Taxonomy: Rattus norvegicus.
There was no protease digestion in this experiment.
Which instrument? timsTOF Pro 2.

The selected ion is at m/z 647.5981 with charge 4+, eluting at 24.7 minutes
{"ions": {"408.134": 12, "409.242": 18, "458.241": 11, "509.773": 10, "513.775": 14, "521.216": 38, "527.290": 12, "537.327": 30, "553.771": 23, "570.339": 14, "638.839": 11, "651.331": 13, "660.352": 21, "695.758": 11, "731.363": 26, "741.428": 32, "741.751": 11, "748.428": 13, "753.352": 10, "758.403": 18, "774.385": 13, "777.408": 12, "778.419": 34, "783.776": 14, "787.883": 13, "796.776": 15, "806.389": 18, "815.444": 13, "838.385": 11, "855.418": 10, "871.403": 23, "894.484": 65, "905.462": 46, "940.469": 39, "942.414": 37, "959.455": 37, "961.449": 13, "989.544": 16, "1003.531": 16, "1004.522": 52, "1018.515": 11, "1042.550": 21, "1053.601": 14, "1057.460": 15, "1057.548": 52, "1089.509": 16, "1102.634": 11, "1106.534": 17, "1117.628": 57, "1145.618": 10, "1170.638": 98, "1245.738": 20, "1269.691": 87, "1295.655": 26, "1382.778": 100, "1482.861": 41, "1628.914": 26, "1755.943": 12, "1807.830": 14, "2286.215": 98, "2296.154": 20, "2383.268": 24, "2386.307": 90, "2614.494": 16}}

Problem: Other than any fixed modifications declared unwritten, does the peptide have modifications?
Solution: Yes, record oxidation on M7.

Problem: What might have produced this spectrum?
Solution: SNVLRGM(+15.99)GGAFVLVLYDEIKKYV
P(correct): 99%
Competing matches: none in contention

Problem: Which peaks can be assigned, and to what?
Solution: 408.134 is int YDE | 409.242 is y_3 | 521.216 is int LYDE | 537.327 is y_4 | 553.771 is b_11++ | 570.339 is b_5 | 651.331 is b_13-NH3++ | 741.428 is y_12++ | 774.385 is b_7 | 871.403 is b_9-NH3 | 894.484 is y_7 | 959.455 is b_10 | 1057.548 is y_8 | 1089.509 is b_11-NH3 | 1106.534 is b_11 | 1145.618 is b_21-NH3++ | 1170.638 is y_9 | 1269.691 is y_10 | 1382.778 is y_11 | 1628.914 is y_13 | 2386.307 is y_21

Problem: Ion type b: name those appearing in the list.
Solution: b5, b7, b10 and b11.